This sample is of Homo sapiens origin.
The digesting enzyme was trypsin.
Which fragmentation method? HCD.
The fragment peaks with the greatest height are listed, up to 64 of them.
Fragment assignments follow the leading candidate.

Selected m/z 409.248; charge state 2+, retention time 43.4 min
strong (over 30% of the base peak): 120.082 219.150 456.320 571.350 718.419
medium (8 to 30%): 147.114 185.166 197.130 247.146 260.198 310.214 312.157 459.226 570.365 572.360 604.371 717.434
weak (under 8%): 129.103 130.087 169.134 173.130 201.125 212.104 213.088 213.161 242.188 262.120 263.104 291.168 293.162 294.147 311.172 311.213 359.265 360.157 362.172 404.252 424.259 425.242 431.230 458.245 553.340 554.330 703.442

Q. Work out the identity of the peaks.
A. y1+ +K 147.114, y2+ +I 260.198, y3+ +V 359.265, y4+ +P 456.320, y5+ +N[Deamidated] 571.350, y6+ +F 718.419, b2+ +VF 247.146, b3+ +N[Deamidated] 362.172, b4+ +P 459.226, y1-H2O+ 129.103, y1-NH3+ 130.087, y2-H2O+ 242.188, a2+ 219.150, a4+ 431.230, PV-CO internal 169.134, VI-CO internal 185.166, PV internal 197.130, N[Deamidated]P internal 213.088, VI internal 213.161, FN[Deamidated] internal 263.104, PVI internal 310.214, N[Deamidated]PV internal 312.157, FN[Deamidated]P internal 360.157, N[Deamidated]PVI internal 425.242, imm F 120.082

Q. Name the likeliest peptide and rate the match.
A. VFN[Deamidated]PVIK
Chance of being right: 99%
Other candidates: none in contention

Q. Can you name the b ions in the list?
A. b2, b3 and b4.

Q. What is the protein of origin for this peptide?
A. Interleukin-18 receptor accessory protein (IL18RAP, O95256), residues 282 to 288.